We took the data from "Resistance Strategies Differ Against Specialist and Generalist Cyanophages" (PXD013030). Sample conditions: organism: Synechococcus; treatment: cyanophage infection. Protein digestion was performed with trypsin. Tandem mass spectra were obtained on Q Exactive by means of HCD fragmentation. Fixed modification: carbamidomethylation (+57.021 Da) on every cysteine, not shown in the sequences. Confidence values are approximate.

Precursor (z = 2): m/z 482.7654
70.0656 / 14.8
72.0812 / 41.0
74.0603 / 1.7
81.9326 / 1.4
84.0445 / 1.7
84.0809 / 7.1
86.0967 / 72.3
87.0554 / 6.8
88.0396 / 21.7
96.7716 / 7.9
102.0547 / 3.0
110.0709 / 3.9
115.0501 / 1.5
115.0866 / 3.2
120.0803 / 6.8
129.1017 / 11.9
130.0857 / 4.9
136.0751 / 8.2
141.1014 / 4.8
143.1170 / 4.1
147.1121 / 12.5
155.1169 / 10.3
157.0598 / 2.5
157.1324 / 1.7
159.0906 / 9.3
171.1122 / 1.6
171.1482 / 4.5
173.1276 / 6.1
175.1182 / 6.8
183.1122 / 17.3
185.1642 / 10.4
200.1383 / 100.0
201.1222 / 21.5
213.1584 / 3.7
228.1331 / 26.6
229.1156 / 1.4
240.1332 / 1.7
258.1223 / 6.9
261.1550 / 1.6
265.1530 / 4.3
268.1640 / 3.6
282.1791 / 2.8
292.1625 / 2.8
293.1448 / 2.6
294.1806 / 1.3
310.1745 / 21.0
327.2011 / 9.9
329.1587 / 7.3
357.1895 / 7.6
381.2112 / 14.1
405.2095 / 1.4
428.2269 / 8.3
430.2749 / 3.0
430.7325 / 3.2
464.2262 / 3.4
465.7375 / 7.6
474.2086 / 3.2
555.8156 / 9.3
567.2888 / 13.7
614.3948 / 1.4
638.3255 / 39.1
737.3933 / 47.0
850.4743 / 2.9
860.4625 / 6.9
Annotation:
V immonium: 72.0812
K-NH3 immonium: 84.0809
L/I immonium: 86.0967
a1: 87.0554
F immonium: 120.0803
y1-H2O: 129.1017
y1-NH3: 130.0857
int(VA-CO): 143.1170
y1: 147.1121
W immonium: 159.0906
int(VA): 171.1122
int(LV-CO): 185.1642
a2: 200.1383
int(LV): 213.1584
b2: 228.1331
int(AW): 258.1223
y2: 294.1806
b3-NH3: 310.1745
b3: 327.2011
int(VAW): 357.1895
y3: 381.2112
y4: 567.2888
y5: 638.3255
y6: 737.3933
y7: 850.4743
Best hit: NLVAWSFK
ID confidence: almost certain, 99%
Modified residues: none
Molecular formula: C47H69N11O11
Calculated monoisotopic mass: 963.5178 Da
Precursor error: -1.6 ppm
Cleavages seen: 7 of 7
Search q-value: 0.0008
Order taken from the database: none